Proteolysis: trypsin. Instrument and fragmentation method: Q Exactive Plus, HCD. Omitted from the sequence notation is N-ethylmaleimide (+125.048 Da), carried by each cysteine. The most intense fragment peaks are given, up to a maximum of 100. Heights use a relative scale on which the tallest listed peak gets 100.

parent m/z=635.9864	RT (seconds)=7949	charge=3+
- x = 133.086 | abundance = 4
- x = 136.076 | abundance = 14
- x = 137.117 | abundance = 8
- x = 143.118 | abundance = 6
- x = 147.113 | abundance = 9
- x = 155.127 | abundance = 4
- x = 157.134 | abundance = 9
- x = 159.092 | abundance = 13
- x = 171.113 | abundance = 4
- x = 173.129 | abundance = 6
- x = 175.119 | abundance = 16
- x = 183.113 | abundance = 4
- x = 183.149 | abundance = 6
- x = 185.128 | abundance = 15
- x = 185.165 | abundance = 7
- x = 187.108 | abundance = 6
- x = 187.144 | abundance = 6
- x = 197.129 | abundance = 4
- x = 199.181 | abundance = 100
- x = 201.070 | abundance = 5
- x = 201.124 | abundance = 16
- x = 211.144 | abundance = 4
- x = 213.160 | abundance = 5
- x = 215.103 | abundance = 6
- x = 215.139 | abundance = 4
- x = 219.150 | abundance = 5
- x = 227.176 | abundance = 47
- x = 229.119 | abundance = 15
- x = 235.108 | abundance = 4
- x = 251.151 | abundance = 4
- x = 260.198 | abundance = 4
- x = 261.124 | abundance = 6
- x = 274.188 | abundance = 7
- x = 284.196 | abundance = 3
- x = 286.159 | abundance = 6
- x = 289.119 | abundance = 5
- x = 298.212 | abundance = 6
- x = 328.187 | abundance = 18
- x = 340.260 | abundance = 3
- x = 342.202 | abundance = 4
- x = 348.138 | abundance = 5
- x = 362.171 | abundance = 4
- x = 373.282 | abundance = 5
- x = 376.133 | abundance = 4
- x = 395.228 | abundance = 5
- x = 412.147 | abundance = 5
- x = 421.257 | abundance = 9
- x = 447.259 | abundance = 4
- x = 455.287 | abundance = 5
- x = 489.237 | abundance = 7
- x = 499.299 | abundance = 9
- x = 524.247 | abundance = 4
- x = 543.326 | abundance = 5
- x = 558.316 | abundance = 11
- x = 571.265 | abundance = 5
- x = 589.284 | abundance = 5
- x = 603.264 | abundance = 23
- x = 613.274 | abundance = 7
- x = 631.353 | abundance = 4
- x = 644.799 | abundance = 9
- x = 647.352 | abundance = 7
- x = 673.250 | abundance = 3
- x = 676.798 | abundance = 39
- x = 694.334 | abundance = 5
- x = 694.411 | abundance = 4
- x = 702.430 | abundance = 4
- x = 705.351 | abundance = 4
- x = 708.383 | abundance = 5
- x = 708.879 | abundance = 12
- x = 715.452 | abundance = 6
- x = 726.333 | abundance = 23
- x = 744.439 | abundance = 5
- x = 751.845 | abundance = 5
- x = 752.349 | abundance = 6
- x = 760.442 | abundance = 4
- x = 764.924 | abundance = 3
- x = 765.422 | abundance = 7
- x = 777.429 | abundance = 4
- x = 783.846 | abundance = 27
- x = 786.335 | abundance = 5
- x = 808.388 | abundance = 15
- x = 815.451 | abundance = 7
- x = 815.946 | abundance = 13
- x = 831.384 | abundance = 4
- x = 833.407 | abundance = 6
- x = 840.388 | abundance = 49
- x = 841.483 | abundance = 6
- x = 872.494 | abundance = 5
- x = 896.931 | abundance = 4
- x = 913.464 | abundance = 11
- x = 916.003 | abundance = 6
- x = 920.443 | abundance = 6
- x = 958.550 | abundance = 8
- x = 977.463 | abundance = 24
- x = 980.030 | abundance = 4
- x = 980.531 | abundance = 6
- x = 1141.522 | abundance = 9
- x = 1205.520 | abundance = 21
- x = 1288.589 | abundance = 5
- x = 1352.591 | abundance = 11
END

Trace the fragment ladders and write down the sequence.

The precursor at m/z 635.9864 with charge 3+ has a neutral mass of 1904.937 Da.

The y ladder begins at 19.018 (water plus a proton) and is read from the C-terminus:
y1 175.119: +156.101 = R
y2 274.188: +99.069 = V
y3 421.257: +147.069 = F
y4 558.316: +137.059 = H
y5 705.351: +147.035 = M(+15.99)
y6 833.407: +128.056 = Q
y7 920.443: +87.036 = S
y8 977.463: +57.020 = G
y9 1205.520: +228.057 = C(+125.05)
y10 1352.591: +147.071 = F
Remaining mass between the last y ion and MH+: 553.35 = an unresolved gap

b ladder (N-terminus first), start = proton (1.007):
b2 227.176: +226.169 = a mass that would fit L/I + L/I
b3 340.260: +113.084 = L/I
b4 455.287: +115.027 = D

Across the two ladders, b 455.287 to the complement of y 1352.591: 99.07 = V

Putting the steps together: <226.169>LDVFCGSQM(+15.99)HFVR. This is not a full sequence. Any L could be I.

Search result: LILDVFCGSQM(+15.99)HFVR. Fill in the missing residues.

The gap of 226.169 is LI, calculated 226.168.
Whole peptide: calculated 1904.928 Da, measured 1904.937.

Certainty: secure
Ions assigned:
mz,ion
175.119,y1+
187.108,internal DV-CO
199.181,a2+
201.124,internal LD-CO
215.103,internal DV
227.176,b2+
229.119,internal LD
274.188,y2+
328.187,internal LDV
340.260,b3+
342.202,internal ILD
348.138,internal FC-CO
362.171,internal DVF
376.133,internal FC
421.257,y3+
455.287,b4+
489.237,y8++
558.316,y4+
571.265,y9-CH4SO++
603.264,y9++
644.799,y10-CH4SO++
676.798,y10++
694.334,y11-CH4SO++
705.351,y5+
726.333,y11++
751.845,y12-CH4SO++
752.349,y12-CH4SO++ iso1
783.846,y12++
808.388,y13-CH4SO++
831.384,y13-H2O++
833.407,y6+
840.388,y13++
896.931,y14++
913.464,y8-CH4SO+
920.443,y7+
977.463,y8+
1141.522,y9-CH4SO+
1205.520,y9+
1288.589,y10-CH4SO+
1352.591,y10+